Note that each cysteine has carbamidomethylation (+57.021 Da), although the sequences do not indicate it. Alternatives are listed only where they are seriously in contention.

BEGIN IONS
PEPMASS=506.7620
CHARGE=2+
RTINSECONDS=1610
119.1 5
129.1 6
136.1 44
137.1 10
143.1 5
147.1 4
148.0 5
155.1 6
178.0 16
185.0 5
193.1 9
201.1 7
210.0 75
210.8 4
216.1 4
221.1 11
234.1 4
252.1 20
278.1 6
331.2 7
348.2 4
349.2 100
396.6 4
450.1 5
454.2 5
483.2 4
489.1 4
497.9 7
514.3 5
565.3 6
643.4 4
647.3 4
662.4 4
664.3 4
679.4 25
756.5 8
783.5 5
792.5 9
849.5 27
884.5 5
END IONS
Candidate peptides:
- YGINTDPPK[Label:13C(6)15N(2)] | high, 99%
Modified residues: a heavy SILAC label on K9
Chemical formula: C39[13C]6H69N9[15N]2O15
Theoretical neutral mass: 1011.5117 Da
Mass error: -2.2 ppm
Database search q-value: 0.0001
From protein: Splicing factor 3B subunit 6 (SF3B6, Q9Y3B4)
Residues: 117-125
Species: Homo sapiens
Fragment ions: 155.1 (y1), 193.1 (a2), 221.1 (b2), 234.1 (y2-H2O), 252.1 (y2), 349.2 (y3), 497.9 (precursor-H2O++), 565.3 (y5), 647.3 (b6-NH3), 662.4 (y6-NH3), 664.3 (b6), 679.4 (y6), 792.5 (y7), 849.5 (y8)

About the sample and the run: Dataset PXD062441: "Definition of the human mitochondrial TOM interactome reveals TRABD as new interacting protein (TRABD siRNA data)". Sampled organism(s): Homo sapiens. Sample details: strain: HEK293 Flp-In T-REx; material: whole cell lysate; medium: SILAC DMEM high glucose with 10% dialyzed FBS; time: 72 h after siRNA transfection; silac mix: TRABD siRNA versus non-targeting siRNA. Proteins were cut into peptides with trypsin. MS/MS on Orbitrap Ascend, fragmentation by HCD. MS2 resolution: low (0.5 m/z tolerance).